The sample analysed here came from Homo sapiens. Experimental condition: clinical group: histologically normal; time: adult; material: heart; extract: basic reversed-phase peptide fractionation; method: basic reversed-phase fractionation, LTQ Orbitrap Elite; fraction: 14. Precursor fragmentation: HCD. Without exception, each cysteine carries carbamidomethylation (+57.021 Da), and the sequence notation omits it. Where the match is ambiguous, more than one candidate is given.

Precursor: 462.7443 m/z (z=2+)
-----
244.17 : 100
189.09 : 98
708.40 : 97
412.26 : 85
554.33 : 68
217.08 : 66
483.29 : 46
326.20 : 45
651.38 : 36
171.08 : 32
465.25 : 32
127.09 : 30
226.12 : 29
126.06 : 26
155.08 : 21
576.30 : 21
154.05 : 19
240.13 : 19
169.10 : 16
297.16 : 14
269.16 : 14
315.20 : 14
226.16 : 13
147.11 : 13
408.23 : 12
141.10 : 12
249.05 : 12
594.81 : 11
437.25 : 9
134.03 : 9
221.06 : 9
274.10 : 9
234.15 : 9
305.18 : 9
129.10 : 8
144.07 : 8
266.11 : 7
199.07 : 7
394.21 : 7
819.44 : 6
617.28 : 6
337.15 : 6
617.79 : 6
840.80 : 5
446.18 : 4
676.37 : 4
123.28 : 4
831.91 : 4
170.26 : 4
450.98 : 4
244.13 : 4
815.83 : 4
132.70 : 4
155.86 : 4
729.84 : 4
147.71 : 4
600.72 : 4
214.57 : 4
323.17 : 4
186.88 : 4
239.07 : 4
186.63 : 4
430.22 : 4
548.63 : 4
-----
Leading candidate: SEGPAAPAPK
Est. probability: 99%
Modified residues: none
Precursor mass error: +3.0 ppm
Backbone bonds with an ion: 8 of 9
Source protein: LIM domain-binding protein 3 (LDB3, O75112)
Location: 385-394
Species: Homo sapiens
Order not shown by the fragments: S1-E2
Marked peaks:
147.11  y1 +K
244.17  y2 +P
315.20  y3 +A
412.26  y4 +P
483.29  y5 +A
554.33  y6 +A
651.38  y7 +P
326.20  y7++
708.40  y8 +G
217.08  b2 +SE
274.10  b3 +G
129.10  y1-H2O
226.16  y2-H2O
819.44  y9-H2O
199.07  b2-H2O
189.09  a2
127.09  int(GP-CO)
141.10  int(PA-CO)
155.08  int(GP)
169.10  int(PA)
226.12  int(GPA)
240.13  int(PAA)
297.16  int(GPAA)
408.23  int(PAAPA)